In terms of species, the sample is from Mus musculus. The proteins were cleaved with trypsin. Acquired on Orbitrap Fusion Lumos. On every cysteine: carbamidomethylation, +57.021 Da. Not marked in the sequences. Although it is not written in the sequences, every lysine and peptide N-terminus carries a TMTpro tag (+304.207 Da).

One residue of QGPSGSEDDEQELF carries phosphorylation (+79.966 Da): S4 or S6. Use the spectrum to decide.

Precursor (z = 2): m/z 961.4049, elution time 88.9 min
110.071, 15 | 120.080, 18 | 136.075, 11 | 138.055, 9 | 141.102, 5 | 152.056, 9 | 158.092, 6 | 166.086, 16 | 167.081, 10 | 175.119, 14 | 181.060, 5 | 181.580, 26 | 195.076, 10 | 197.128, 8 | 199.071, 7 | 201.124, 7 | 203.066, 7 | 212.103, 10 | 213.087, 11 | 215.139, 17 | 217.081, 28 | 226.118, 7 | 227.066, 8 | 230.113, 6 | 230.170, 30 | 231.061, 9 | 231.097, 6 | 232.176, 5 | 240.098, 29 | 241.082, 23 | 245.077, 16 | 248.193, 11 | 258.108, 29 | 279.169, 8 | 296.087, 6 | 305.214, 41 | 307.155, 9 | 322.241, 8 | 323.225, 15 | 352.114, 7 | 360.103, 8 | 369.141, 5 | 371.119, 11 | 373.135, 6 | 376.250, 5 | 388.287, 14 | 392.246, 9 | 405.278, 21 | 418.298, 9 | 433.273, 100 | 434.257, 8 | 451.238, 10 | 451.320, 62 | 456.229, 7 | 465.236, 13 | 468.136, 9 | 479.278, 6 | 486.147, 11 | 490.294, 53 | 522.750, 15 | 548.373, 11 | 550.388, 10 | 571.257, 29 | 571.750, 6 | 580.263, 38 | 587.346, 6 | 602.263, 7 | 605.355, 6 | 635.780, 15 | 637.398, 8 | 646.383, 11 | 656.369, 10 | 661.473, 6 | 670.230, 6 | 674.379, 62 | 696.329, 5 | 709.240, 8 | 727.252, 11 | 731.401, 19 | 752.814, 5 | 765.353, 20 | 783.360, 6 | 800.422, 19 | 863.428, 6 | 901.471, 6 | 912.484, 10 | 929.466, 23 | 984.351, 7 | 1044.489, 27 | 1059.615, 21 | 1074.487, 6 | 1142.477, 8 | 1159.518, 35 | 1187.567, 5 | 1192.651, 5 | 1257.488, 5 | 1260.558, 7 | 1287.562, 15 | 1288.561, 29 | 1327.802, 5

Checked against b4 at 674.379 and b5 at 731.401: S6 fits, no fit for S4. The modification resides on S6; written in full, QGPSGS(+79.97)EDDEQELF.

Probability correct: 99%
Ion assignments:
120.080,Imm-F
166.086,y1
279.169,y2
305.214,cleaved tag
360.103,int(EDD)
373.135,int(DEQ)
405.278,a1
433.273,b1
490.294,b2
587.346,b3
646.383,a4
656.369,b4-H2O
674.379,b4
731.401,b5
800.422,b6-H3PO4
929.466,b7-H3PO4
1044.489,b8-H3PO4
1142.477,b8
1159.518,b9-H3PO4
1257.488,b9
1288.561,b10-H3PO4